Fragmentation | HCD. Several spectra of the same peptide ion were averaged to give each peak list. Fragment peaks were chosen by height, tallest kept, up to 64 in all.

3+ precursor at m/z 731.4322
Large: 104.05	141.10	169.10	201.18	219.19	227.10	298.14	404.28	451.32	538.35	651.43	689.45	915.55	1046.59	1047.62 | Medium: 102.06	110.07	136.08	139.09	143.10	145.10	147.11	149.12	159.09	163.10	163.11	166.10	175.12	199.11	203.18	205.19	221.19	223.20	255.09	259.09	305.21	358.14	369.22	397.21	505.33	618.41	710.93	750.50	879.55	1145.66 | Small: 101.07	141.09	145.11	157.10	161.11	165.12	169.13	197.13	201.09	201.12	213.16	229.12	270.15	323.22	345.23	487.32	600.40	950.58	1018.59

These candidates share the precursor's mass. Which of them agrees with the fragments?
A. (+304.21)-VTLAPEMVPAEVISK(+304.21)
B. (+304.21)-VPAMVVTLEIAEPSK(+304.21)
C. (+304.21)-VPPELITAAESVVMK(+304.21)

Chosen: A ((+304.21)-VTLAPEMVPAEVISK(+304.21)). Compare the matched b and y ions: 13 for A, 3 for B and 2 for C.

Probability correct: 0.99
Identified fragments: 451.32 [y1 +K(+304.21)], 538.35 [y2 +S], 651.43 [y3 +I], 750.50 [y4 +V], 879.55 [y5 +E], 950.58 [y6 +A], 404.28 [b1 +(+304.21)-V], 505.33 [b2 +T], 618.41 [b3 +L], 689.45 [b4 +A], 915.55 [b6 +PE], 1046.59 [b7 +M], 1145.66 [b8 +V], 487.32 [b2-18], 600.40 [b3-18], 1018.59 [a7], 141.10 [int AP-28], 169.10 [int AP], 169.13 [int VP-28], 197.13 [int VP], 199.11 [int PE-28], 201.09 [int AE], 201.12 [int IS], 213.16 [int VI], 227.10 [int PE], 229.12 [int EV], 298.14 [int APE], 358.14 [int PEM], 397.21 [int VPAE], 102.06 [immonium E], 104.05 [immonium M], 305.21 [tag ion]